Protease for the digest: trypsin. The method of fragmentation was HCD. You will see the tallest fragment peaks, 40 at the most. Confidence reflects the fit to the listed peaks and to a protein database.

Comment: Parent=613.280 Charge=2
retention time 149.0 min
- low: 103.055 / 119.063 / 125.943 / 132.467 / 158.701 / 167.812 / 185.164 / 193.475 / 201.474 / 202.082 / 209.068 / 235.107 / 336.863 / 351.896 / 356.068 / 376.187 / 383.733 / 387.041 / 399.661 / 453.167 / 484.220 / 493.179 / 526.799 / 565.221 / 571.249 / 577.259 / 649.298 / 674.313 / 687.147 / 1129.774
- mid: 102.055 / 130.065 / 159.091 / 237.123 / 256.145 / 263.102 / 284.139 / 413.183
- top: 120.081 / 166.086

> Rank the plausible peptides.
* FDLNSPWEAF (prob. 99%)

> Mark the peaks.
102.055: immonium E | 120.081: immonium F | 159.091: immonium W | 166.086: y1 | 202.082: int NS | 235.107: a2 | 237.123: y2 | 256.145: int PW-CO | 263.102: b2 | 284.139: int PW | 376.187: b3 | 413.183: int PWE | 484.220: int PWEA | 577.259: b5 | 649.298: y5 | 674.313: b6

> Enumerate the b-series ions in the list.
b2, b3, b5 and b6.

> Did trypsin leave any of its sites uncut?
No missed cleavages.

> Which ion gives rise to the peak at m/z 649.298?
mz=649.298; ion=y5; description=the last 5 residues (PWEAF), charge 1+

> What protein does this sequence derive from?
NADH dehydrogenase [ubiquinone] iron-sulfur protein 3, mitochondrial (NDUFS3, O75489), residues 233 to 242.